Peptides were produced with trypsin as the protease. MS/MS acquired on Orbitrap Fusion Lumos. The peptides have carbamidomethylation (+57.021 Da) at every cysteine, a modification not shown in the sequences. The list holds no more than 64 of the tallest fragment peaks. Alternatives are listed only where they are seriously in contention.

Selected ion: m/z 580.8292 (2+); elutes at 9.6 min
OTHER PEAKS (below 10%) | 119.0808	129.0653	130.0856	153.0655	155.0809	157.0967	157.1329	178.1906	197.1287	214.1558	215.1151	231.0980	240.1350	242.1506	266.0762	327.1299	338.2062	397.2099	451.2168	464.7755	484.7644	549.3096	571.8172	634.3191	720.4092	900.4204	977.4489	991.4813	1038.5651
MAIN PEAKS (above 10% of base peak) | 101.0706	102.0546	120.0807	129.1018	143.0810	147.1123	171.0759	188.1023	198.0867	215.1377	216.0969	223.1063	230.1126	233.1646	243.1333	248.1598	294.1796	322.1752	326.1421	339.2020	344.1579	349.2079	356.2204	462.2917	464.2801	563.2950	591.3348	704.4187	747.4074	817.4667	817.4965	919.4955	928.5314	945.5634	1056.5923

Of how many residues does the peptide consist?
10 residues long.

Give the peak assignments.
101.0706 [imm(Q)], 102.0546 [imm(E)], 129.1018 [y1-H2O], 130.0856 [y1-NH3], 147.1123 [y1], 188.1023 [a2], 197.1287 [int(LT-H2O)], 198.0867 [b2-H2O], 214.1558 [int(QL-CO)], 215.1377 [int(LT)], 216.0969 [b2], 230.1126 [int(TQ)], 242.1506 [int(QL)], 243.1333 [int(LE)], 248.1598 [y2], 326.1421 [b3-H2O], 327.1299 [b3-NH3], 338.2062 [int(LLE-H2O)], 344.1579 [b3], 349.2079 [y3], 356.2204 [int(LLE)], 462.2917 [y4], 464.2801 [y8-H2O 2+], 464.7755 [y8-NH3 2+], 571.8172 [p-H2O 2+], 591.3348 [y5], 704.4187 [y6], 817.4965 [y7], 928.5314 [y8-NH3], 945.5634 [y8]

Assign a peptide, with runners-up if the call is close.
NTQLLELTTK - firm